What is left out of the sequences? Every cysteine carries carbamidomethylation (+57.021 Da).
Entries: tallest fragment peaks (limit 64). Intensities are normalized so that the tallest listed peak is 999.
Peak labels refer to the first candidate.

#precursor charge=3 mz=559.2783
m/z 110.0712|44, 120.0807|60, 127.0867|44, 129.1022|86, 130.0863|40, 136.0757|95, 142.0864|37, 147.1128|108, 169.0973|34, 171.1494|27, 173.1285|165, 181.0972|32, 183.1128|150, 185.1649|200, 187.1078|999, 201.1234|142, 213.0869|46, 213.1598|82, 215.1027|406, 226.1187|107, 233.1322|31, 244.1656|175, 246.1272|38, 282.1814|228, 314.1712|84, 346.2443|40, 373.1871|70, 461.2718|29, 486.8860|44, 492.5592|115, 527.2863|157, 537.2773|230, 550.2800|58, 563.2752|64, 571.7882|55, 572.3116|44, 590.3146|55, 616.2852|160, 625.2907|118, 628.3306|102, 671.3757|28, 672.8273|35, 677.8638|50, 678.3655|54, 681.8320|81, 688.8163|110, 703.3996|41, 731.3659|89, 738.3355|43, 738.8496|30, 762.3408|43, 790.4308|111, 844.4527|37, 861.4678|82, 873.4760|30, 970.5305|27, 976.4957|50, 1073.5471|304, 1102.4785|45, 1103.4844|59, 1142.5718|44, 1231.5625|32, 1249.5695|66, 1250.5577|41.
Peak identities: y1 +K (147.1128), y3 +AK (346.2443), y4 +D (461.2718), y5 +E (590.3146), y6 +L (703.3996), y7 +S (790.4308), y8 +A (861.4678), y9 +D (976.4957), y11 +CP[Oxidation] (1249.5695), y11++ (625.2907), y12++ +I (681.8320), y13++ +V (731.3659), b2 +DV (215.1027), b3 +V (314.1712), y1-H2O (129.1022), y1-NH3 (130.0863), y11-H2O (1231.5625), y11-H2O++ (616.2852), y12-H2O++ (672.8273), a2 (187.1078), internal SL-CO (173.1285), internal SL-H2O (183.1128), internal VI-CO (185.1649), internal SL (201.1234), internal VI (213.1598)
Potential peptides:
1) DVVICP[Oxidation]DASLEDAKK, possible, 55%

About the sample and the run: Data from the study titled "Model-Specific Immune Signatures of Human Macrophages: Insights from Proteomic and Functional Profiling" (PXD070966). Species sampled: Homo sapiens. The enzyme used for digestion was trypsin. Data were collected with HCD fragmentation on Orbitrap Exploris 480.